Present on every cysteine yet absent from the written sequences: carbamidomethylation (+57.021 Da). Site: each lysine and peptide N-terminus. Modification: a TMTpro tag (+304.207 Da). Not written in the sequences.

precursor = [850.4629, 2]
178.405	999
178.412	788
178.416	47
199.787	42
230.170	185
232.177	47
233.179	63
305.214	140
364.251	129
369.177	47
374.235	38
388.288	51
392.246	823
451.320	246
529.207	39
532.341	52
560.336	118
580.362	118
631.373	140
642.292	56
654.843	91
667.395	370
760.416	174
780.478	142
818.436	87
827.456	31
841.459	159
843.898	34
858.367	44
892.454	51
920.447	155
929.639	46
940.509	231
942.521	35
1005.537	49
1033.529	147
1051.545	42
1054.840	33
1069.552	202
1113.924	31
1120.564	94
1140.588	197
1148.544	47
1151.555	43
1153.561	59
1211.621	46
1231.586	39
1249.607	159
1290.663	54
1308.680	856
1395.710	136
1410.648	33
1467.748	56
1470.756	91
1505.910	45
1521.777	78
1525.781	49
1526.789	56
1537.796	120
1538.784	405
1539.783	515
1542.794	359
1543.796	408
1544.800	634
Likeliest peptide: SPAAECLSEK - 0.99
Elemental formula: C60[13C]14H124N14[15N]4O24S
Precursor mass error: +0.3 ppm
Cleavages seen: 9 of 9
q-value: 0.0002
Protein: Heat shock protein 75 kDa, mitochondrial (TRAP1, Q12931)
Protein positions: 568-577
Measured neutral mass: 1698.911 Da
Order not shown by the fragments: none
Assignments: 451.320 is y1 | 580.362 is y2 | 667.395 is y3 | 780.478 is y4 | 940.509 is y5 | 1069.552 is y6 | 1140.588 is y7 | 1211.621 is y8 | 1308.680 is y9 | 654.843 is y9(2+) | 392.246 is b1 | 560.336 is b3 | 631.373 is b4 | 760.416 is b5 | 920.447 is b6 | 1033.529 is b7 | 1120.564 is b8 | 1249.607 is b9 | 1051.545 is y6-H2O | 1290.663 is y9-H2O | 1231.586 is b9-H2O | 364.251 is a1 | 532.341 is a3 | 892.454 is a6 | 1005.537 is a7 | 841.459 is p-H2O(2+) | 369.177 is internal-PAAE | 529.207 is internal-PAAEC | 642.292 is internal-PAAECL | 305.214 is intact tag

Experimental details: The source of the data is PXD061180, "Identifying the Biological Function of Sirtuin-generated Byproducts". Sample origin: Homo sapiens. Conditions of this sample: strain: HCT116; material: cell lysate; extract: soluble fraction after 48-58 °C heat gradient; multiplexed treatments: water control, O-acetyl-ADP-ribose, ADP-ribose, nicotinamide, NAD, AMP (1 mM each). Digested with trypsin. Spectra from Orbitrap Fusion Lumos, fragmentation method HCD.